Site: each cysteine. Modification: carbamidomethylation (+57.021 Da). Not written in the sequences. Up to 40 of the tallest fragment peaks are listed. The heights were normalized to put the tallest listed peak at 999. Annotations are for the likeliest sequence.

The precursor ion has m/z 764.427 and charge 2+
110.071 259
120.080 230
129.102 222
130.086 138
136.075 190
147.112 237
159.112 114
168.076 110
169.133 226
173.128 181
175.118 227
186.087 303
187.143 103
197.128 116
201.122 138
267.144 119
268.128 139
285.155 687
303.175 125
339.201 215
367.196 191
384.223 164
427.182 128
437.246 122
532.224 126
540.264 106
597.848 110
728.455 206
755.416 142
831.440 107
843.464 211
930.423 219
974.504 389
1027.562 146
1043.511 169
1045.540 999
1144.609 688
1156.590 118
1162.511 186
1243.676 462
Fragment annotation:
175.12  y1
303.18  y3
843.46  y8
974.50  y9
1045.54  y10
1144.61  y11
1243.68  y12
186.09  b2
285.16  b3
384.22  b4
168.08  b2-H2O
267.14  b3-H2O
268.13  b3-NH3
367.20  b4-NH3
755.42  precursor-H2O++
Top candidate: QGVVVAMDNIVVGAR (strong)
Chemical formula: C65H114N20O20S; Explained intensity: 55%; Cleavages seen: 8 of 14; Precursor neutral mass: 1526.839 Da; Stretches of unproven order: Q1-G2, D8-V12, G13-A14

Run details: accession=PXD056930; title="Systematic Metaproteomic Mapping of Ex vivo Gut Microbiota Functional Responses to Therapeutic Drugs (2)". The sample: organism: human gut metagenome; material: feces (ex vivo cultured gut microbiota). Protease for the digest: trypsin. Instrument used: Orbitrap Exploris 480. Fragmentation used: HCD.